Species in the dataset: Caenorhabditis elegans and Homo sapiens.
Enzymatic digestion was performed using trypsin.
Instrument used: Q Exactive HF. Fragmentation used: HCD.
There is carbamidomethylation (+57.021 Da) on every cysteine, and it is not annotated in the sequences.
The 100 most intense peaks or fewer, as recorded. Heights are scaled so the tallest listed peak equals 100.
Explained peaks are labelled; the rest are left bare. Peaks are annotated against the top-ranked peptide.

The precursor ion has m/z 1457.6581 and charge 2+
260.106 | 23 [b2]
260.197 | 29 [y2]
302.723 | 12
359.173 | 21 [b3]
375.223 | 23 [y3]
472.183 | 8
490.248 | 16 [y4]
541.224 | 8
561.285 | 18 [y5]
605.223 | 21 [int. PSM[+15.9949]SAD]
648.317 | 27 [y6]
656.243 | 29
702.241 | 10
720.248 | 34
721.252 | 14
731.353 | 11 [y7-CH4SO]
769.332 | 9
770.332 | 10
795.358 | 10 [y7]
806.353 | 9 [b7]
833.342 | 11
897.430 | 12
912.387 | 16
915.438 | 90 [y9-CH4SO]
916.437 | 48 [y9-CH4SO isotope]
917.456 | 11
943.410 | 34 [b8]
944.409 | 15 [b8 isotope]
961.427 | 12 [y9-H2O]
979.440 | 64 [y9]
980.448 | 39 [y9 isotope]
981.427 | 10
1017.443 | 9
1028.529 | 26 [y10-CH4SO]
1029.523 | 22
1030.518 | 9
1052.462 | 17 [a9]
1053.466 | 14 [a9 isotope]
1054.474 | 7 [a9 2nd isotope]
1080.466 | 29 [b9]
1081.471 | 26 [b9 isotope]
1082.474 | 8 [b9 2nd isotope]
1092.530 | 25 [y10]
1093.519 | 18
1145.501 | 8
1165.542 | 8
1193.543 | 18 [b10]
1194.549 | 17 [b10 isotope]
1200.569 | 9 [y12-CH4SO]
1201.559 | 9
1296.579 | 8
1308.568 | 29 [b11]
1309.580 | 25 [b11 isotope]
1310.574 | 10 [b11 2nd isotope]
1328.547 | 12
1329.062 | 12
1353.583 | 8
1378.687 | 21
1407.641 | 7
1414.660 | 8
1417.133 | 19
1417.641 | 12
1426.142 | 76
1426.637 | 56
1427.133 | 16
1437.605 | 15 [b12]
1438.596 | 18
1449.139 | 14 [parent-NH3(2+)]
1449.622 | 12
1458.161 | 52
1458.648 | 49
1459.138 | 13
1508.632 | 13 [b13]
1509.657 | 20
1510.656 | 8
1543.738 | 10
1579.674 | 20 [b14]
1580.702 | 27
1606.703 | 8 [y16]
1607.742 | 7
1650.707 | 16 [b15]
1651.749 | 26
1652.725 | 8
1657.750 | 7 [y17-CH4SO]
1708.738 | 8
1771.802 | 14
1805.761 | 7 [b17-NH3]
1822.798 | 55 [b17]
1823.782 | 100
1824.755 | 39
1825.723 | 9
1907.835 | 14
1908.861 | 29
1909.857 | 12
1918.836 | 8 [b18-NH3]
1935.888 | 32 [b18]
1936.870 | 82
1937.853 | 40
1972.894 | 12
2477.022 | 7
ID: VCVFGDQHHLDEAAAGDIPSM[+15.9949]SADDLK (prob. 99%)
PTMs: oxidation on M21
Formula: C122H188N34O45S2
Precursor mass error: +3.7 ppm
Cleavages seen: 19 of 26
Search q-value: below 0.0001
Residues whose order the peaks leave open: V1-C2, F4-Q7, G16-D17, P19-S20, L26-K27